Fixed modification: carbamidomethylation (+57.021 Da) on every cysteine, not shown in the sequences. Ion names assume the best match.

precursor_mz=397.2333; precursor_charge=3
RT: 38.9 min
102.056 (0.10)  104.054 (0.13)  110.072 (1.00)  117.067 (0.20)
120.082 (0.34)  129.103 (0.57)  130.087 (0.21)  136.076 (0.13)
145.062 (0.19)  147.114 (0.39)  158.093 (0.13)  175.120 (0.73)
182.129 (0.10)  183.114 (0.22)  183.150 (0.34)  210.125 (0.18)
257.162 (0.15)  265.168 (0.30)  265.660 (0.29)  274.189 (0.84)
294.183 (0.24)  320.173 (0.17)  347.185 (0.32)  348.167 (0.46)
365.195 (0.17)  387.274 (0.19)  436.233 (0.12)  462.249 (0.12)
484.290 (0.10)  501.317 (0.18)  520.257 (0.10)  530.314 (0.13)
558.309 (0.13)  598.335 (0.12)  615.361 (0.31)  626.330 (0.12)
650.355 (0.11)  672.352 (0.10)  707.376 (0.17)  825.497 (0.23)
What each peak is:
110.072	H immonium
158.093	y_1-NH3
175.120	y_1
210.125	b_2-H2O
257.162	y_2-NH3
274.189	y_2
347.185	b_3-H2O
348.167	b_3-NH3
365.195	b_3
387.274	y_3
462.249	b_4
484.290	y_4-NH3
501.317	y_4
558.309	b_5-NH3
598.335	y_5-NH3
615.361	y_5
672.352	b_6-NH3
825.497	y_7
Proposed sequence: QVHPINNIVR, probability 0.99
Mods: none | Calculated mass: 1188.6727 Da | Protein's organism: Candida albicans

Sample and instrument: organism=Candida albicans. Sample details: material: isolated mitochondria; extract: FASP trypsin digest. Proteolysis was carried out with trypsin. Acquisition details: instrument LTQ Orbitrap Elite, fragmentation HCD.